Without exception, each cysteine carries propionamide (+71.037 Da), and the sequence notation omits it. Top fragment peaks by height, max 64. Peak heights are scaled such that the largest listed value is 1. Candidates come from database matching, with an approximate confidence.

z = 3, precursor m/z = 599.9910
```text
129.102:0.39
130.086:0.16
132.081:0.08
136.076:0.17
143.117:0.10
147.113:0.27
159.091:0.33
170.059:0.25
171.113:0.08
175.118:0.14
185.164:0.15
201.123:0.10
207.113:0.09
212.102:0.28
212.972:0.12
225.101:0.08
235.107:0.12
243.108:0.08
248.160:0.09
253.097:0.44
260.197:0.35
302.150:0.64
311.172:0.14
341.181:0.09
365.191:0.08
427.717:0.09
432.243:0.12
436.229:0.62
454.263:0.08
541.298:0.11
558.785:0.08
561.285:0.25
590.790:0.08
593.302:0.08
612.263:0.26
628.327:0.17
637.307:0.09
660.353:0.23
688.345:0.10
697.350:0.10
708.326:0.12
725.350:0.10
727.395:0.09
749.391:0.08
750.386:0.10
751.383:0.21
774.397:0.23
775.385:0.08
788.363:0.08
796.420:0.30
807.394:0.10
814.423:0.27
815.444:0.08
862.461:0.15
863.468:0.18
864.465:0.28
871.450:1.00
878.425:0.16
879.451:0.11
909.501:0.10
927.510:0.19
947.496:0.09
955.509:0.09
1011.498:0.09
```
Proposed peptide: VKGEVDVSLPNVEGDLK, 0.99
Modifications: none
Monoisotopic mass: 1796.9520 Da
Error: -0.5 ppm
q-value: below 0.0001
Protein match: AHNAK nucleoprotein (AHNAK, A0A3Q1NE82)
Position in protein: 3029-3045
Taxon: Bos taurus
Observed mass: 1796.951 Da
Residues the ladder does not order: V1-D6, G14-D15
Annotated peaks: 147.113 y1, 260.197 y2, 432.243 y4, 561.285 y5, 660.353 y6, 774.397 y7, 871.450 y8, 436.229 y8^2, 628.327 b6, 727.395 b7, 814.423 b8, 927.510 b9, 129.102 y1-H2O, 130.086 y1-NH3, 427.717 y8-NH3^2, 796.420 b8-H2O, 909.501 b9-H2O, 311.172 int. PNV, 612.263 int. PNVEGD

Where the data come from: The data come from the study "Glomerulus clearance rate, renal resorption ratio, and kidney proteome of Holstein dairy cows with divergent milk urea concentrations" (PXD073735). Sample species: Bos taurus. Sample details: strain: German Holstein; material: kidney cortex and medulla; medium: total mixed ration, 15% crude protein. Proteins were subjected to digestion with trypsin. Mass spectrometer: Q Exactive HF.